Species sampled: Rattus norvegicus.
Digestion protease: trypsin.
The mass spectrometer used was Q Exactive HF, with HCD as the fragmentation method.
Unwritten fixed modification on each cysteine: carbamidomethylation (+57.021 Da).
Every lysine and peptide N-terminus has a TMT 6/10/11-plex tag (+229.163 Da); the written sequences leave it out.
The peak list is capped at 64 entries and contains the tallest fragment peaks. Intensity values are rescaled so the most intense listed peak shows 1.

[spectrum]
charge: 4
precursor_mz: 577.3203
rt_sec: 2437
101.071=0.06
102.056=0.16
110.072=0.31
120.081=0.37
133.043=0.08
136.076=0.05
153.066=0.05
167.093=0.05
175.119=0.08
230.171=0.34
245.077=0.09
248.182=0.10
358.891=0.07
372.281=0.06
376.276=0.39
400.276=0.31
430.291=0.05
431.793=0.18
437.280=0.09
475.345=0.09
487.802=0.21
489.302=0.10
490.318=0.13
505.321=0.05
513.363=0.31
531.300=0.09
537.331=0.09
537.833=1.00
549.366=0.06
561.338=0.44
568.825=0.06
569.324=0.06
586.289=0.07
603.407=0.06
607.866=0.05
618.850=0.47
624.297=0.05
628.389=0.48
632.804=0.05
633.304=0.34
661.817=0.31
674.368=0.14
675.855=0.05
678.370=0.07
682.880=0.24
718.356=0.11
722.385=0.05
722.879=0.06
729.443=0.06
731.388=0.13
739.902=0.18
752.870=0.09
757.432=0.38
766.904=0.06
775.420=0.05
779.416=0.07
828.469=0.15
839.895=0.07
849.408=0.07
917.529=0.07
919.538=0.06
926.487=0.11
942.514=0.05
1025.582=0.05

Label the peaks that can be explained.
y1 +K = 376.276, y2 +N = 490.318, y3 +I = 603.407, y5(2+) +NR = 437.280, y6(2+) +T = 487.802, y7(2+) +F = 561.338, y8(2+) +D = 618.850, y9(2+) +Q = 682.880, y10(2+) +N = 739.902, y11(2+) +A = 775.420, b2 +GL = 400.276, b3 +I = 513.363, b4 +D = 628.389, b5 +E = 757.432, b6 +A = 828.469, b7 +N = 942.514, y9-17(2+) = 674.368, y10-17(2+) = 731.388, y11-17(2+) = 766.904, a2 = 372.281, internal DE = 245.077, Imm-Q = 101.071, Imm-E = 102.056, Imm-F = 120.081, cleaved tag = 230.171

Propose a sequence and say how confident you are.
1) GLIDEANQDFTNRINK | 99%

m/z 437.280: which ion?
The ion at m/z 437.280 is y5(2+), corresponding to the last 5 residues (NRINK), charge 2+.